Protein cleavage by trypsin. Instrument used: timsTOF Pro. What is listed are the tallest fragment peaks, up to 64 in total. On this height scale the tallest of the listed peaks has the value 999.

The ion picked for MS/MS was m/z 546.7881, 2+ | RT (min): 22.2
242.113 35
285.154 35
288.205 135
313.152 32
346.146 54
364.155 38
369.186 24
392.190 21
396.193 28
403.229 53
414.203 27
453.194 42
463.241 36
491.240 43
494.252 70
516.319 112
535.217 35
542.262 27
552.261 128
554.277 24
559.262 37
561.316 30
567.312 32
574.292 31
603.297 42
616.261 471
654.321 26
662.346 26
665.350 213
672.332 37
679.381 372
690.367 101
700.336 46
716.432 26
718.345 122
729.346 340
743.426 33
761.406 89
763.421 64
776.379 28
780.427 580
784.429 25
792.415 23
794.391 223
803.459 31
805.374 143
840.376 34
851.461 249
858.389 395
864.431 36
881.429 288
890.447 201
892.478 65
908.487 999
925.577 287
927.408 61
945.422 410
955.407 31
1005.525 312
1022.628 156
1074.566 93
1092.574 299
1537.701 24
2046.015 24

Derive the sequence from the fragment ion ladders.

For the precursor at m/z 546.7881 in charge state 2+, the neutral mass is 1091.562 Da.

y-ion series, C-terminus onward, starting at 19.018 (water plus a proton):
y2 288.205: +269.187 = perhaps L/I + R (order unknown)
y3 403.229: +115.024 = D
y4 516.319: +113.090 = L/I
y5 679.381: +163.062 = Y
y6 780.427: +101.046 = T
y7 851.461: +71.034 = A
y8 908.487: +57.026 = G
y9 1005.525: +97.038 = P
Subtract the last y ion from the whole peptide (MH+): 87.04 = S

Start at 1.007 (a proton) and follow the b series from the N-terminus:
b ion 242.113: +241.106 = an unassigned stretch
b ion 313.152: +71.039 = A
b ion 414.203: +101.051 = T
b ion 805.374: +391.171 = an unassigned stretch
Final b -> MH+ less water: 269.18 = perhaps L/I + R (order unknown)

Sequence with mass gaps: SPGATYLD(269.187 Da). Any L could be I.

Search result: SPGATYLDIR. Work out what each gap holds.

IR weighs 269.185, for the gap of 269.187.
Calculated mass 1091.561 Da; observed 1091.562 Da.

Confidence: 0.99
Fragment ions:
242.11 b3
285.15 a4
288.21 y2
313.15 b4
396.19 b5-18
403.23 y3
414.20 b5
516.32 y4
559.26 b6-18
662.35 y5-17
672.33 b7-18
679.38 y5
780.43 y6
805.37 b8
851.46 y7
908.49 y8
1005.53 y9
1092.57 p